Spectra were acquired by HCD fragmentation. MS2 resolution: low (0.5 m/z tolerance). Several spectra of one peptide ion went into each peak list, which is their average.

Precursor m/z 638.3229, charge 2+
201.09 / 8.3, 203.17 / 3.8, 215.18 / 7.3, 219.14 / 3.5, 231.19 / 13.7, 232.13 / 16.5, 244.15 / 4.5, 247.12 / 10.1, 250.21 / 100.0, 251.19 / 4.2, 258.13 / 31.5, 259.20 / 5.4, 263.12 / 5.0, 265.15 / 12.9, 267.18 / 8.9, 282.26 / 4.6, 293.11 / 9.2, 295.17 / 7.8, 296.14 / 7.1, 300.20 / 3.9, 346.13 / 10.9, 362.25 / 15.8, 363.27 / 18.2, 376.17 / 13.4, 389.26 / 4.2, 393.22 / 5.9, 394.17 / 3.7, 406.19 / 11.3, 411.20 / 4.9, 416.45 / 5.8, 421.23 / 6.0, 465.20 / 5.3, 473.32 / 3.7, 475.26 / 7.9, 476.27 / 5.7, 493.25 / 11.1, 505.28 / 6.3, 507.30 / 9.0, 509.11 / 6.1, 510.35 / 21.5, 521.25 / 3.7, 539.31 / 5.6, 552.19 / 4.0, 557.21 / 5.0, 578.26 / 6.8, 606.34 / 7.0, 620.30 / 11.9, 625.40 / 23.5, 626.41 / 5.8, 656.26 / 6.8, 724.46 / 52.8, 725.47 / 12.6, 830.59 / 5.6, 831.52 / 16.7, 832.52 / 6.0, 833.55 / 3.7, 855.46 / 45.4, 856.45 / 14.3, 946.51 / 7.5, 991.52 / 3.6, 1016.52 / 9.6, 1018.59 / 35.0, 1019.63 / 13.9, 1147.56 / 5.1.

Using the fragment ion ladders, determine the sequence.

Precursor record: m/z 638.3229 | charge 2+ | neutral mass 1274.631 Da.

y-ion series, C-terminus onward, starting at 19.018 (water plus a proton):
y2 244.15: +225.13 = a gap that may be K/Q + P (this step gives no order)
y? 363.27: +119.12 = a gap (residues unknown)
y? 510.35: +147.08 = F
y? 625.40: +115.05 = D
y? 724.46: +99.06 = V
y? 855.46: +131.00 = M
y? 1018.59: +163.13 = Y
y? 1147.56: +128.97 = E
MH+ - last y ion: 128.08 = a gap that may be K/Q, or A + G (this step gives no order)

The b series is read from the N-terminus and starts from a proton (1.007):
b? 258.13: +257.12 = a gap that may be A + W, or E + K/Q, or R + T (this step gives no order)
b? 421.23: +163.10 = Y
b? 552.19: +130.96 = M

That gives [gap 128.08]EYMVDF[gap 119.12][gap 225.13]; these steps do not settle the rest.

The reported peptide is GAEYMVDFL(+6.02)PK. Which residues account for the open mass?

128.08: GA, 128.059 by calculation
119.12: L(+6.02), 119.104 by calculation
225.13: PK, 225.148 by calculation
Total: 1274.631 Da calculated, 1274.631 Da from the precursor.

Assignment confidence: 0.99
Peak identities:
724.46 → y6
855.46 → y7
1018.59 → y8
258.13 → b3
625.40 → y5
510.35 → y4
363.27 → y3
856.45 → y7 isotope
1019.63 → y8 isotope
725.47 → y6 isotope
493.25 → y4-NH3
421.23 → b4
393.22 → a4
626.41 → y5 isotope
1147.56 → y9
244.15 → y2
552.19 → b5